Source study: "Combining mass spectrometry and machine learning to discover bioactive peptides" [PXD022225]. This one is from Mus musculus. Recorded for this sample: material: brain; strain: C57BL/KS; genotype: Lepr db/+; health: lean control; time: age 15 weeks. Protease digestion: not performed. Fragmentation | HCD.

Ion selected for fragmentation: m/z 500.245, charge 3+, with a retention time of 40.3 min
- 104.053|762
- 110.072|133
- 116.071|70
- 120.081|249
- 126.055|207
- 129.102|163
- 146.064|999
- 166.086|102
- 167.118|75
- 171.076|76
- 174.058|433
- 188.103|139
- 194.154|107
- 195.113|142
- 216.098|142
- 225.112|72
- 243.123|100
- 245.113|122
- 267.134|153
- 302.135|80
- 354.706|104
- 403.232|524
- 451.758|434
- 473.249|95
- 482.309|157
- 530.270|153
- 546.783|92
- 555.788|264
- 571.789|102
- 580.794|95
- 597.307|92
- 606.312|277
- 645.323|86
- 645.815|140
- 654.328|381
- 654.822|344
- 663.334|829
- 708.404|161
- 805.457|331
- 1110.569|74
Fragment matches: 104.05 [imm. M], 110.07 [imm. H], 120.08 [imm. F], 146.06 [a1], 166.09 [y1], 174.06 [b1], 188.10 [int. NT-CO], 216.10 [int. NT], 267.13 [y2], 546.78 [y9-H2O++], 555.79 [y9++], 597.31 [y10-H2O++], 606.31 [y10++], 654.33 [y11-H2O++], 654.82 [y11-NH3++], 663.33 [y11++], 1110.57 [y9]
First choice: [Acetyl]-MNTSFTRKSHTF (90%)
Modified residues: acetylation on the N-terminus
Molecular formula: C65H99N19O20S
Calculated mass: 1497.7034 Da
Cleavages seen: 5 of 11
Protein match: 2',3'-cyclic-nucleotide 3'-phosphodiesterase (Cnp, P16330)
Residues: 1-12
Measured neutral mass: 1497.713 Da